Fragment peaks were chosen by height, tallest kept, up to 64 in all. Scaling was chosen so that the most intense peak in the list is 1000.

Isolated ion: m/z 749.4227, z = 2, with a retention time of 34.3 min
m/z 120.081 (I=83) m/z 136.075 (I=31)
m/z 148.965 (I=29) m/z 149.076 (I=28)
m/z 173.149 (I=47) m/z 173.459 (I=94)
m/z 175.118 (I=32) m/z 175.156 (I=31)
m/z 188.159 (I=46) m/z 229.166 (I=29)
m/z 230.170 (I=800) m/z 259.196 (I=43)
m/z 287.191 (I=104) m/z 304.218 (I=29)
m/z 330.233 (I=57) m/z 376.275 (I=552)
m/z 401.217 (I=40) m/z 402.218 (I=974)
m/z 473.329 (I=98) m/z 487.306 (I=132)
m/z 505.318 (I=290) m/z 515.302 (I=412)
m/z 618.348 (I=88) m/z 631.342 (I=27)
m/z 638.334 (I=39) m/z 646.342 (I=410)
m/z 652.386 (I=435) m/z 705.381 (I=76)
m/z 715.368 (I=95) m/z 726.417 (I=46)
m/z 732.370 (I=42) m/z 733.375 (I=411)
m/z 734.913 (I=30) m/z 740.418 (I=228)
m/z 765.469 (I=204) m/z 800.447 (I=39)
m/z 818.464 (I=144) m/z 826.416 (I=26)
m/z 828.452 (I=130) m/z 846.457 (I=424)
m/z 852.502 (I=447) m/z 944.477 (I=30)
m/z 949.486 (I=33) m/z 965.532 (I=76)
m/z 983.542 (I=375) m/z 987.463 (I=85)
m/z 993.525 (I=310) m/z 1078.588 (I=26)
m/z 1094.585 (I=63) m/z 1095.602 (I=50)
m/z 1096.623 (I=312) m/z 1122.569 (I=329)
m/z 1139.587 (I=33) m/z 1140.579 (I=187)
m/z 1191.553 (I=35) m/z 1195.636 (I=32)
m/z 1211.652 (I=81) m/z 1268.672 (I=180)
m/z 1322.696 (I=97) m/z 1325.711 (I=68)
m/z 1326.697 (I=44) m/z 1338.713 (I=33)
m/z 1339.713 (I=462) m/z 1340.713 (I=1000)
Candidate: (+229.16)-GDIMSLFEK(+229.16)
How sure: 0.99
Modified residues: a TMT 6/10/11-plex tag on the N-terminus and a TMT 6/10/11-plex tag on K9; Calculated mass: 1496.8314 Da; Share of listed intensity explained: 71%; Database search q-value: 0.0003; Measured neutral mass: 1496.831 Da; Residues whose order the peaks leave open: none
Annotation:
402.218  b2
230.170  cleaved tag
376.275  y1
852.502  y5
652.386  y3
846.457  b6
515.302  b3
733.375  b5
646.342  b4
983.542  y6
1122.569  b8
1096.623  y7
993.525  b7
505.318  y2
740.418  precursor-H2O++
765.469  y4
818.464  a6
487.306  a3
828.452  b6-H2O
287.191  b1
715.368  b5-H2O
618.348  a4
120.081  imm. F
1211.652  y8
965.532  y6-H2O
705.381  a5
259.196  a1

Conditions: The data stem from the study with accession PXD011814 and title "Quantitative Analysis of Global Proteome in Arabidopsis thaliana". Species: Arabidopsis thaliana. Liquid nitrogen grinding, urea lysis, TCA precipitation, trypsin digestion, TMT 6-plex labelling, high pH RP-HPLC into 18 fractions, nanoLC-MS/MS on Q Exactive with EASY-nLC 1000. Recorded for this sample: material: seedling. Digestion was done with trypsin. For these measurements the instrument was Q Exactive and fragmentation was done by HCD.